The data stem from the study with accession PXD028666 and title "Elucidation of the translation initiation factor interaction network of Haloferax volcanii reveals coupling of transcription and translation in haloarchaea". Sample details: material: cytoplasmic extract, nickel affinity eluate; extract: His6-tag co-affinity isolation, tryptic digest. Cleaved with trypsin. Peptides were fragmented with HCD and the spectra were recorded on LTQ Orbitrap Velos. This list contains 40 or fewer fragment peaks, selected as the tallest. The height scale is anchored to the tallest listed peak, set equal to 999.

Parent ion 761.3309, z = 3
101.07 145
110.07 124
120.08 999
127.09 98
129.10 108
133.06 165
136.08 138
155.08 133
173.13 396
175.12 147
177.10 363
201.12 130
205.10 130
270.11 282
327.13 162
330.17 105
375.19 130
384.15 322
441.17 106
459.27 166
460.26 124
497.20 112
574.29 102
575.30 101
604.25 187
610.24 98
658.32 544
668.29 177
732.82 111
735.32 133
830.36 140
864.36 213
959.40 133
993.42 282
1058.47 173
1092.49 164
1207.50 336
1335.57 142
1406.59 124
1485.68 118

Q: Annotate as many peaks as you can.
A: 133.06 y1 | 201.12 b2 | 330.17 b3 | 735.32 b6 | 864.36 b7 | 993.42 b8 | 497.20 b8^2 | 1092.49 b9 | 1207.50 b10 | 604.25 b10^2 | 1335.57 b11 | 668.29 b11^2 | 1406.59 b12 | 1058.47 y11-NH3 | 173.13 a2 | 127.09 int. GP-CO | 155.08 int. GP | 177.10 int. GF-CO | 205.10 int. GF | 270.11 int. PGD | 327.13 int. GPGD | 384.15 int. PGDN | 101.07 imm(Q) | 110.07 imm(H) | 120.08 imm(F)

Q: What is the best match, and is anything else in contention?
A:
  TVEMHHEEVDQAGPGDNVGFN	secure

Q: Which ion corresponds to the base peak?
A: m/z 120.08 represents imm(F), namely the immonium ion of phenylalanine.

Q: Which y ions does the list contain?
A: y1.

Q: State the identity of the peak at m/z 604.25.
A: m/z 604.25 is assigned as b10^2, that is, the first 10 residues (TVEMHHEEVD), charge 2+.

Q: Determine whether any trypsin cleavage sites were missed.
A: There are none.